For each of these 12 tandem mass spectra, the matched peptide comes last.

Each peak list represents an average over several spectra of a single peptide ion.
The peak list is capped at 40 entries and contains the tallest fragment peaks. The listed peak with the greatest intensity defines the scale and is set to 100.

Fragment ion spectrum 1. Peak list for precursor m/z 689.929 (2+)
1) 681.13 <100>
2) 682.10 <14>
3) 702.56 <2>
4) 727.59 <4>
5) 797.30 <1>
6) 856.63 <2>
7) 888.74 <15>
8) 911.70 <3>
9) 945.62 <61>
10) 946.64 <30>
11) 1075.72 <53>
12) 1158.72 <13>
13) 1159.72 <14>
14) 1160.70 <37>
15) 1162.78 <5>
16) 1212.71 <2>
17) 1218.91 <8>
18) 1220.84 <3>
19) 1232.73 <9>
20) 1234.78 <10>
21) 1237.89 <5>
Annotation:
- 888.74: y5
- 945.62: y6 +G
- 702.56: b4
- 911.70: b6-17
- 681.13: precursor-18^2+
- 946.64: y6 isotope
Possible identities:
- (+304.21)-EGPNLLK(+304.21) [0.90]
Bonds covered: 3 of 6
Order not shown by the fragments: P3-N4, L5-K7

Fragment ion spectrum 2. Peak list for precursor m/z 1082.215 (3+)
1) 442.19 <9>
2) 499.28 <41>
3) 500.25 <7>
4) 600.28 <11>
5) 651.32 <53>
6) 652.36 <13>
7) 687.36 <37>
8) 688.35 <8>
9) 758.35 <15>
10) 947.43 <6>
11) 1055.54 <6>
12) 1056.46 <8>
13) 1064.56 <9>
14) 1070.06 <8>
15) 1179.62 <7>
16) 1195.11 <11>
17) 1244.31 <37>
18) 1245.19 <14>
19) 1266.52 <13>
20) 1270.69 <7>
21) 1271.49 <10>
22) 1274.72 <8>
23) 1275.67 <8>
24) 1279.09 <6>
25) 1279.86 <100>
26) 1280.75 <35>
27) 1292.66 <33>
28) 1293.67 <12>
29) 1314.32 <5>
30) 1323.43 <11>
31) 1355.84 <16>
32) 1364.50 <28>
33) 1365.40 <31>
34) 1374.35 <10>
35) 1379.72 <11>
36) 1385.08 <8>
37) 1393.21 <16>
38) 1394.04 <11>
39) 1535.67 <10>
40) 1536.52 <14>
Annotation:
- 442.19: y4
- 499.28: y5 +G
- 600.28: y6 +T
- 687.36: y7 +S
- 758.35: y8 +A
- 651.32: y13^2+
- 947.43: b8
- 1244.31: b22^2+
- 1279.86: b23^2+ +A
- 1323.43: b24^2+ +S
- 1535.67: b29^2+
- 1056.46: b19-18^2+
- 1270.69: b23-18^2+
- 1314.32: b24-18^2+
- 1393.21: b26-18^2+
- 500.25: y5 isotope
- 688.35: y7 isotope
Possible identities:
- (+304.21)-AASAAGTIM(+15.99)TLSSW(+15.99)ATSSVEEVASTGPGIR [0.90]
Bonds covered: 8 of 29
Order not shown by the fragments: A1-I8, M9-S17, S18-V22, P27-I29

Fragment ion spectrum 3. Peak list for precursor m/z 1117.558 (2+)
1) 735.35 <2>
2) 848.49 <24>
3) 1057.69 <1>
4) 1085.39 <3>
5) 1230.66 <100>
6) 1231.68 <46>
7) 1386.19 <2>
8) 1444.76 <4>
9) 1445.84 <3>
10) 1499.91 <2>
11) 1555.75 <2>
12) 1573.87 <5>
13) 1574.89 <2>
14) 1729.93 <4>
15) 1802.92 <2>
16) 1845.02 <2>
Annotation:
- 735.35: y6
- 848.49: y7 +L
- 1230.66: y11
- 1444.76: y13 +VD
- 1573.87: y14 +E
- 1729.93: y16 +GV
- 1499.91: b12
- 1555.75: y14-18
- 1231.68: y11 isotope
- 1445.84: y13 isotope
- 1574.89: y14 isotope
Possible identities:
- (+304.21)-EAGVEVDPLGDLNTESER [0.90]
Bonds covered: 6 of 17
Order not shown by the fragments: E1-A2, G3-V4, V6-D7, P8-D11, N13-R18

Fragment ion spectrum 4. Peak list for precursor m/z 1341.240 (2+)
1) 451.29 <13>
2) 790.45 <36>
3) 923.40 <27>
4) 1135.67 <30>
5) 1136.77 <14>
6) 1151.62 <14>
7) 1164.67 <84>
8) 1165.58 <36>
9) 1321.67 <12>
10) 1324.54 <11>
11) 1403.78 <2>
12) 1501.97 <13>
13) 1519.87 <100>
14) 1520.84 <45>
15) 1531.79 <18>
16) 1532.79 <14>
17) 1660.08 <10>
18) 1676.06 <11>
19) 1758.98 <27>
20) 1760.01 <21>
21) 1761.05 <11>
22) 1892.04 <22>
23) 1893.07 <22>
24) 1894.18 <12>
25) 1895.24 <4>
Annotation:
- 451.29: y1 +K(+304.21)
- 923.40: y5
- 1892.04: y16
- 790.45: b4
- 1531.79: b12
- 1758.98: b15 +GAV
- 1403.78: y11-18
- 1135.67: a8
- 1532.79: b12 isotope
- 1760.01: b15 isotope
- 1893.07: y16 isotope
Possible identities:
- (+304.21)-VC(+57.02)LLGC(+57.02)GVPTGLGAVWNTAK(+304.21) [0.90]
Bonds covered: 4 of 19
Order not shown by the fragments: V1-L4, G5-L12, G13-V15, W16-A19

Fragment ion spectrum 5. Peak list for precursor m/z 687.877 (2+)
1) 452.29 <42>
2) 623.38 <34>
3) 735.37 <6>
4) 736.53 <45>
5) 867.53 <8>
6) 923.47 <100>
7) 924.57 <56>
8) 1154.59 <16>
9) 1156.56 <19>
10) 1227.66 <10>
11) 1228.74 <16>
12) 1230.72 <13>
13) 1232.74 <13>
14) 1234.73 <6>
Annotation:
- 923.47: y8
- 452.29: b1 +(+304.21)-F
- 623.38: b3 +GN
- 736.53: b4 +L
- 735.37: y6-17
- 924.57: y8 isotope
Possible identities:
- (+304.21)-FGNLPYGFR [0.90]
Bonds covered: 3 of 8
Order not shown by the fragments: G2-N3, P5-R9

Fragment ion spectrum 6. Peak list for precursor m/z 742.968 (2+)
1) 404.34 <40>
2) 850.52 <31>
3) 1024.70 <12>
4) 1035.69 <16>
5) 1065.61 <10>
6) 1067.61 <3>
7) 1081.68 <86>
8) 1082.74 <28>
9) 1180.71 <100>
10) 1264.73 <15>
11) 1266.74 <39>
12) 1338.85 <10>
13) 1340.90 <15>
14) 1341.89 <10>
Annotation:
- 1024.70: y6
- 1081.68: y7 +G
- 404.34: b1 +(+304.21)-V
- 850.52: b5
- 1082.74: y7 isotope
Possible identities:
- (+304.21)-VGFLEIAK(+304.21) [0.90]
Bonds covered: 3 of 7
Order not shown by the fragments: F3-E5, I6-K8

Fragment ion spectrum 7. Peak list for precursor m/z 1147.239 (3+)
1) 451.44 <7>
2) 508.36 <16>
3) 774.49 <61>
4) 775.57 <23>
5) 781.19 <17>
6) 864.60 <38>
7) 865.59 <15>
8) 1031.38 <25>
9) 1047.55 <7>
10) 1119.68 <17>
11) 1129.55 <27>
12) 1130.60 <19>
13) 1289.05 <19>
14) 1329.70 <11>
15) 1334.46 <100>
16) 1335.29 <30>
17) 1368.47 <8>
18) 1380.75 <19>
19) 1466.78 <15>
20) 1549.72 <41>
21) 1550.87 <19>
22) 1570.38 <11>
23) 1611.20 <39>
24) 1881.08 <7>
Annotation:
- 451.44: y1 +K(+304.21)
- 508.36: y2 +G
- 864.60: y5 +WGL
- 1129.55: y8 +AGH
- 1329.70: y10 +SL
- 781.19: y12^2+ +AC(+57.02)
- 1031.38: y17^2+
- 774.49: b5
- 1119.68: b8 +GC(+57.02)Q
- 1549.72: b12
- 1289.05: b22^2+
- 1466.78: b25^2+ +WGL
- 775.57: b5 isotope
- 865.59: y5 isotope
- 1130.60: y8 isotope
- 1550.87: b12 isotope
Possible identities:
- (+304.21)-AILGDGC(+57.02)QMEGISNEAC(+57.02)SLAGHWGLGK(+304.21) [0.90]
Bonds covered: 10 of 26
Order not shown by the fragments: A1-D5, G6-Q8, M9-E10, G11-I12, S13-E15, A16-C17, S18-L19, A20-H22, W23-L25

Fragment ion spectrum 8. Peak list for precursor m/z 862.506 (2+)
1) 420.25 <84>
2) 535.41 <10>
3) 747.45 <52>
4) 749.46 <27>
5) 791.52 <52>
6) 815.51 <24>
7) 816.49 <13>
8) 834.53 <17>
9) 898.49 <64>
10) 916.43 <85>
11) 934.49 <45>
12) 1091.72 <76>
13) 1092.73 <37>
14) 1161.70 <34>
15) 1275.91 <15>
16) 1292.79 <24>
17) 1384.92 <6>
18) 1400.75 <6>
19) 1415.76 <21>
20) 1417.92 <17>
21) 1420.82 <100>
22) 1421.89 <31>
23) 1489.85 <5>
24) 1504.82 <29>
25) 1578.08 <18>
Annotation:
- 1091.72: y7
- 420.25: b1 +(+304.21)-D
- 934.49: b6
- 815.51: b5-18
- 916.43: b6-18
- 1092.73: y7 isotope
Possible identities:
- (+304.21)-DNVISTPEIK(+304.21) [0.90]
Bonds covered: 3 of 9
Order not shown by the fragments: N2-V3, I4-T6, P7-K10

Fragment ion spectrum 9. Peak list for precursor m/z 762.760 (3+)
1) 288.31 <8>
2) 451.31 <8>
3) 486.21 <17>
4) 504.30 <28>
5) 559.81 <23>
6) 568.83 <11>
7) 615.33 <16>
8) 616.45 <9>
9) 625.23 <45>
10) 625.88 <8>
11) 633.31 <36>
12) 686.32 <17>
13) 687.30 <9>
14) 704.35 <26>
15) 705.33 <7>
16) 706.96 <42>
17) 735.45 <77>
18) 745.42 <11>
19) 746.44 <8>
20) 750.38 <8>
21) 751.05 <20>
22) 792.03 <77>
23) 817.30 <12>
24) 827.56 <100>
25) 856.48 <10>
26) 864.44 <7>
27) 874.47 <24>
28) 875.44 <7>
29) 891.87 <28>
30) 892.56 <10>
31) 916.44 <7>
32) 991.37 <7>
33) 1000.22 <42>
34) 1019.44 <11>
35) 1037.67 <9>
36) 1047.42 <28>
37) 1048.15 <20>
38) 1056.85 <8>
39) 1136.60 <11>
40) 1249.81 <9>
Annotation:
- 288.31: y2 +LR
- 504.30: y4 +DT
- 633.31: y5 +E
- 704.35: y6 +A
- 817.30: y7 +L
- 874.47: y8 +G
- 1037.67: b7
- 1136.60: b8 +V
- 568.83: b8^2+
- 706.96: b10^2+ +LY
- 735.45: b11^2+ +G
- 792.03: b12^2+ +L
- 827.56: b13^2+ +A
- 891.87: b14^2+ +E
- 1000.22: b16^2+ +DT
- 1056.85: b17^2+ +L
- 486.21: y4-18
- 615.33: y5-18
- 686.32: y6-18
- 856.48: y8-18
- 625.23: y11^2+ or b9^2+
- 1249.81: b9 or y11
- 705.33: y6 isotope
- 875.44: y8 isotope
Possible identities:
- (+304.21)-AIYNLGTVLYGLAEDTLR [0.99]
Bonds covered: 9 of 17
Order not shown by the fragments: A1-T7, L9-Y10, D15-T16

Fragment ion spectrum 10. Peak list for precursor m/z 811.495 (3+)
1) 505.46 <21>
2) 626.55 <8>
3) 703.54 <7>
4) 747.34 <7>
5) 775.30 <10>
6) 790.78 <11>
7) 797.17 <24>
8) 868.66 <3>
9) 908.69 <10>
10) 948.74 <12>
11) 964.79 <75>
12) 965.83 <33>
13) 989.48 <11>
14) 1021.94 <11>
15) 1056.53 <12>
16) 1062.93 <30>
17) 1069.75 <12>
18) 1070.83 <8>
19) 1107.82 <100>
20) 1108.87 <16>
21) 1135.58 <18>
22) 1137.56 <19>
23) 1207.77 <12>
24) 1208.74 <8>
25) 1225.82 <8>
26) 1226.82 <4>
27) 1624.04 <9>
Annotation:
- 1069.75: y4
- 1225.82: y6 +VG
- 964.79: y12^2+
- 505.46: b2 +(+304.21)-SI
- 703.54: b4 +PT
- 1207.77: b8
- 775.30: b12^2+
- 1070.83: y4 isotope
- 1208.74: b8 isotope
- 1226.82: y6 isotope
Possible identities:
- (+304.21)-SIPTIMIFVGGEK(+304.21)K(+304.21) [0.90]
Bonds covered: 5 of 13
Order not shown by the fragments: S1-I2, P3-T4, I5-F8, V9-G10, G11-E12

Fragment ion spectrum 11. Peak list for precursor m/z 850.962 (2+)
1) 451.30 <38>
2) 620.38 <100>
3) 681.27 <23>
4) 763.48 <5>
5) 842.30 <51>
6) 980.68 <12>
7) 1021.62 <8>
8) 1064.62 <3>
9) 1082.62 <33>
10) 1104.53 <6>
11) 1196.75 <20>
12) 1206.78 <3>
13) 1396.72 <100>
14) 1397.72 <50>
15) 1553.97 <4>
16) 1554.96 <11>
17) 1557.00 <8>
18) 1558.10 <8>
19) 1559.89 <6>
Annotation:
- 451.30: y1 +K(+304.21)
- 681.27: y3 +TE
- 980.68: y6 +GEL
- 1196.75: y8 +DT
- 620.38: b3 +(+304.21)-AED
- 1064.62: y7-17
- 1104.53: b8-17
- 842.30: precursor-18^2+
Possible identities:
- (+304.21)-AEDTGELTEK(+304.21) [0.99]
Bonds covered: 5 of 9
Order not shown by the fragments: A1-E2, G5-L7, T8-E9

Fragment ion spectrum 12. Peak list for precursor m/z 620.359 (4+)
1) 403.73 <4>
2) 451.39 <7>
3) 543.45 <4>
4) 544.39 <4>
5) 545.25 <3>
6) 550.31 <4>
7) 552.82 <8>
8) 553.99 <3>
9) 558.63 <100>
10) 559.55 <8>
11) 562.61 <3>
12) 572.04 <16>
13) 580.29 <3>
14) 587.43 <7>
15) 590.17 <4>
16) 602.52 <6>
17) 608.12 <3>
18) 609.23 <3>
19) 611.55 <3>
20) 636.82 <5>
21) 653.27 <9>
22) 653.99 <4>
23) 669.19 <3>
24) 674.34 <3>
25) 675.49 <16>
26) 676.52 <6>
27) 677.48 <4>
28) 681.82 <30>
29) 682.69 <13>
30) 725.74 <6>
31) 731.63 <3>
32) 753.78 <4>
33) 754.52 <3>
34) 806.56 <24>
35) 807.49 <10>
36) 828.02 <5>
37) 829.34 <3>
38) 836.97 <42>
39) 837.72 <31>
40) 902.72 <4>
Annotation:
- 451.39: y1 +K(+304.21)
- 572.04: y5^2+
- 681.82: y7^2+ +GY
- 731.63: y8^2+ +V
- 836.97: y10^2+ +PN
- 902.72: y11^2+ +M
- 675.49: b4
- 806.56: b5 +M
- 544.39: b3-18
- 558.63: y10^3+ or b8^2+
- 676.52: b4 isotope
- 807.49: b5 isotope
Possible identities:
- (+304.21)-GVTLMPNVGYGSDK(+304.21)K(+304.21) [0.99]
Bonds covered: 6 of 14
Order not shown by the fragments: G1-L4, P6-N7, G9-Y10, G11-K14

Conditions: Sample origin: Arabidopsis thaliana. Note that fragmentation was by CID. Expect fragment mass errors of up to 0.5 m/z.